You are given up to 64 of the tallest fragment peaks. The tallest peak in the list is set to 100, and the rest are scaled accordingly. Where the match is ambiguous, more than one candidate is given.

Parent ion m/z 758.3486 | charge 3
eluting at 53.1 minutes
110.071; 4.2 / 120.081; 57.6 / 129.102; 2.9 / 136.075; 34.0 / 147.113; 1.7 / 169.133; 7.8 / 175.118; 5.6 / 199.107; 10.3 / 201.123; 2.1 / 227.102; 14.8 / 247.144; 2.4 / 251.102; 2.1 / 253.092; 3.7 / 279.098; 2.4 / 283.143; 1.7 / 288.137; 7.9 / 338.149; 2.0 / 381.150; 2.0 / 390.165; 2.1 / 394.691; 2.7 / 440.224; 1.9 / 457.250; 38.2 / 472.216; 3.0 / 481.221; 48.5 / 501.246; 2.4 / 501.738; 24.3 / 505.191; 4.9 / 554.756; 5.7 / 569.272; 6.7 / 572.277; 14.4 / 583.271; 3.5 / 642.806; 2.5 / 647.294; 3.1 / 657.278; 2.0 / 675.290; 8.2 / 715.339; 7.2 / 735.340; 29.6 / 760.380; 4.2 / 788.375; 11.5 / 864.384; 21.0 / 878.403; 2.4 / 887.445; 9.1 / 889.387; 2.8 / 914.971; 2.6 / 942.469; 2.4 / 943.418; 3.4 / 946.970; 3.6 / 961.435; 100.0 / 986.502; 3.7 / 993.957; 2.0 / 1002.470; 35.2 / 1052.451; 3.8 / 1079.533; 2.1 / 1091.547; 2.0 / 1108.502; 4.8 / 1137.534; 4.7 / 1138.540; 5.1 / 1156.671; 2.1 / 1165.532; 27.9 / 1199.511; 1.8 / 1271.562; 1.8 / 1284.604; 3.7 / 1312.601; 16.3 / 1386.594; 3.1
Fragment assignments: {"y_8": 961.435, "Imm-F": 120.081, "y_8 2+": 481.221, "y_4": 457.250, "b_8": 1002.470, "Imm-Y": 136.075, "y_6": 735.340, "b_9": 1165.532, "b_8 2+": 501.738, "y_7": 864.384, "b_10": 1312.601, "int(PE)": 227.102, "y_5": 572.277, "b_6": 788.375, "int(PE-CO)": 199.107, "b_7": 887.445, "b_5": 675.290, "b_2": 288.137, "y_9 2+": 554.756, "y_1": 175.118, "a_9 isotope": 1138.540, "int(PEYD)": 505.191, "y_9": 1108.502, "a_9": 1137.534, "Imm-H": 110.071, "a_6": 760.380, "a_10": 1284.604, "b_9 2+": 583.271, "y_8-H2O": 943.418, "a_5": 647.294, "y_11": 1386.594, "y_8-H2O 2+": 472.216, "a_1": 129.102, "b_6 2+": 394.691, "int(DY)": 279.098, "int(YSHL)": 501.246, "int(YS)": 251.102, "int(PEY)": 390.165, "b_5-H2O": 657.278, "b_5 2+": 338.149, "y_4-NH3": 440.224, "y_10": 1271.562}
Interpretation: (carb)-IMYSHLVDYFPEYDGPQR (0.99)
PTMs: carbamylation on the N-terminus
Elemental formula: C104H145N25O31S
Error: -0.8 ppm
Explained intensity: 89%
Bonds covered: 12 of 17
Protein match: Guanine nucleotide-binding protein G(q) subunit alpha (GNAQ, P50148)
Observed mass: 2272.024 Da
Order not shown by the fragments: I1-M2, Y3-H5, G15-Q17

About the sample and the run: Source species: Homo sapiens. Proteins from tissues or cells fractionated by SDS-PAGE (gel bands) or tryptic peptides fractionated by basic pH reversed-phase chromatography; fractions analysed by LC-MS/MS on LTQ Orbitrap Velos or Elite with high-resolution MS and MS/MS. Digestion was done with trypsin. Acquired with HCD fragmentation.